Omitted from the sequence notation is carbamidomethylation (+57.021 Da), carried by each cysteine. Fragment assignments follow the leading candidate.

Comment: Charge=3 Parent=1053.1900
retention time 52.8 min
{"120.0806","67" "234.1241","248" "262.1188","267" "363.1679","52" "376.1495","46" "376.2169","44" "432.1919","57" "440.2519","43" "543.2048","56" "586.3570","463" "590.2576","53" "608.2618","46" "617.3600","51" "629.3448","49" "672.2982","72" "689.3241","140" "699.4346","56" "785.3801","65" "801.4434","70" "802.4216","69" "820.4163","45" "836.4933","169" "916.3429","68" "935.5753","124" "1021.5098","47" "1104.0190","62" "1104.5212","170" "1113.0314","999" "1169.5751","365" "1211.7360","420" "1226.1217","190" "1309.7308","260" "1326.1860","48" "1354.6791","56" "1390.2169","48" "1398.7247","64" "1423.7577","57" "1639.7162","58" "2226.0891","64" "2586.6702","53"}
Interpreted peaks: 376.2169 y4; 586.3570 y6; 699.4346 y7; 836.4933 y8; 935.5753 y9; 1309.7308 y12; 1423.7577 y13; 1113.0314 y20++; 1169.5751 y21++; 1226.1217 y22++; 1326.1860 y24++; 1354.6791 y25++; 262.1188 b2; 363.1679 b3; 608.2618 b6; 820.4163 b8; 1104.0190 y20-H2O++; 1104.5212 y20-NH3++; 432.1919 b4-H2O; 590.2576 b6-H2O; 689.3241 b7-H2O; 802.4216 b8-H2O; 234.1241 a2; 440.2519 PLSAA internal; 543.2048 PSNED internal; 120.0806 immonium F
Top candidate: NFTSGTVIIPSNEDMQNPNYVHLPLSAAK, 0.99
Mods: none
Molecular formula: C139H217N37O45S
Calculated monoisotopic mass: 3156.5550 Da
Cleavages seen: 15 of 28
Order taken from the database: N1-F2, P10-Q16, P18-Y20, P24-L25, S26-K29

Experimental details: Sample origin: Homo sapiens. The sample was digested using trypsin. The experiment used HCD for fragmentation.